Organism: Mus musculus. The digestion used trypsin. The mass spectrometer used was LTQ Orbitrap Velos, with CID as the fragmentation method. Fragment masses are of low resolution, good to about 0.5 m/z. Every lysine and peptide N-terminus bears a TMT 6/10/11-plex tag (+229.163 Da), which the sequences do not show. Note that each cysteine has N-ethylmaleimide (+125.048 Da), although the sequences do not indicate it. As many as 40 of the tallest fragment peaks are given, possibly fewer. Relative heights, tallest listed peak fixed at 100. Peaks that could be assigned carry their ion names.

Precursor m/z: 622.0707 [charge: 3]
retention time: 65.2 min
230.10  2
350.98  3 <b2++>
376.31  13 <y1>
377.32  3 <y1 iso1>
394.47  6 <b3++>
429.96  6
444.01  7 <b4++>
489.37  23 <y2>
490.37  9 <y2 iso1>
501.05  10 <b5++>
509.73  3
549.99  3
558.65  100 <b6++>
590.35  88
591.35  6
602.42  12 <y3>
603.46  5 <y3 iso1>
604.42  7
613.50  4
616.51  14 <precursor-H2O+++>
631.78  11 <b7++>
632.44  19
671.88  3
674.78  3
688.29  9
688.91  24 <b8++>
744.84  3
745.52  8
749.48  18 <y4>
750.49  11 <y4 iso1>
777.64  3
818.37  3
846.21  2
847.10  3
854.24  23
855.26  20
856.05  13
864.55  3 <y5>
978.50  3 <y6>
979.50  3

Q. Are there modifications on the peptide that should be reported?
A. None to report.

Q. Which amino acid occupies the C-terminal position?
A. Lysine (K).

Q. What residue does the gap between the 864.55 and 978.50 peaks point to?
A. The spacing comes out at 113.95. That corresponds to asparagine (N), residue mass 114.04.

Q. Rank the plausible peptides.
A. KISVNDFIIK (99%)